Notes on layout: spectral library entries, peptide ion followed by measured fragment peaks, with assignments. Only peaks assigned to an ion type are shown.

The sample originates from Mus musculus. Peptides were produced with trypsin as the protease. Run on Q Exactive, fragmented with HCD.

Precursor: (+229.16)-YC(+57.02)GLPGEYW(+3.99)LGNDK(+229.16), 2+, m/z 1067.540
	230.1705 999 <cleaved tag>
	376.2760 599 <y1>
	610.2858 582 <b3>
	695.3751 461 <a4>
	723.3701 304 <b4>
	553.2648 278 <b2>
	393.2336 234 <b1>
	662.3673 209 <y4>
	365.2390 131 <a1>
	1411.7069 126 <y10>
	525.2703 117 <a2>
	582.2903 92 <a3>
	775.4525 87 <y5>
	948.5000 75 <y6-NH3>
	284.1244 67 <internal PGE>
	605.3467 62 <y3>
	491.3034 60 <y2>
	136.0759 57 <imm Y>
	1006.4882 49 <b7>
	155.0818 37 <internal PG>
	447.1874 36 <internal PGEY>
	965.5254 35 <y6>
	637.2609 27 <internal PGEYW(+3.99)>
	1128.5862 26 <y7>
	359.2496 25 <y1-NH3>
	354.1451 23 <internal YW(+3.99)>
	877.4421 23 <b6>
	1360.6327 22 <b9 iso1>
	1359.6238 19 <b9>
	331.1442 19 <internal C(+57.02)GL>
	588.3210 11 <y3-NH3>
	1394.6902 11 <y10-NH3>
Confidence: 0.90

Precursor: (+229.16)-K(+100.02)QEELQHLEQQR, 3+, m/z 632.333
	230.1705 999 <cleaved tag>
	458.2819 889 <b1>
	110.0718 853 <imm H>
	844.4263 530 <b4>
	673.3634 481 <y5>
	586.3406 467 <b2>
	560.2795 382 <y4>
	175.1192 364 <y1>
	810.4232 364 <y6>
	715.3832 322 <b3>
	102.0555 286 <imm E>
	431.2367 264 <y3>
	101.0716 219 <imm Q>
	241.0823 208 <internal EE-H2O>
	251.1504 158 <internal HL>
	816.4313 148 <a4>
	1085.5701 143 <b6>
	957.5105 138 <b5>
	405.7148 132 <y6(2+)>
	258.1087 125 <internal QE>
	938.4820 119 <y7>
	921.4576 113 <y7-NH3>
	687.3900 107 <a3>
	158.0926 98 <y1-NH3>
	240.0982 92 <internal QE-H2O>
	223.1555 89 <internal HL-CO>
	286.1514 80 <y2-NH3>
	303.1785 79 <y2>
	414.2082 69 <y3-NH3>
	542.2698 66 <y4-H2O>
	112.0874 60 <imm R-NH3>
	259.0930 59 <internal EE>
	558.3468 56 <a2>
	358.1953 54 <b3(2+)>
	508.2504 53 <internal ELQH>
	413.2262 50 <y3-H2O>
	929.5157 49 <a5>
	1052.5643 44 <y8 iso1>
	1051.5645 43 <y8>
Confidence: 0.90

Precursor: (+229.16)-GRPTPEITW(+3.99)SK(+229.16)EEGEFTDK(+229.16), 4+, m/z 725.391
	230.1705 999 <cleaved tag>
	376.2762 922 <y1>
	434.2489 366 <b6(2+)>
	592.3514 270 <y3>
	925.4846 211 <y6>
	739.4195 196 <y4>
	491.3032 194 <y2>
	624.3672 178 <b4-NH3>
	227.1029 157 <internal PE>
	721.0504 149 <b15(3+) iso1>
	850.4619 149 <b6-NH3>
	867.4870 144 <b6>
	120.0811 143 <imm F>
	426.2664 124 <b2-NH3>
	909.4745 111 <y11(2+)>
	615.6803 103 <b12(3+)>
	443.2935 103 <b2>
	636.8537 96 <b9(2+) iso1>
	636.3526 90 <b9(2+)>
	901.4601 89 <y11-NH3(2+) iso1>
	1054.5256 83 <y7>
	814.4382 80 <y10(2+)>
	959.9960 80 <y12(2+)>
	222.1500 75 <b2(2+)>
	721.1404 74 <precursor-NH3(4+)>
	1183.5697 73 <y8>
	720.7164 71 <b15(3+)>
	900.4726 66 <y11-H2O(2+)>
	658.6941 58 <b13(3+)>
	1016.5458 57 <y13(2+)>
	199.1078 57 <internal PT>
	900.9542 57 <y11-NH3(2+)>
Confidence: 0.90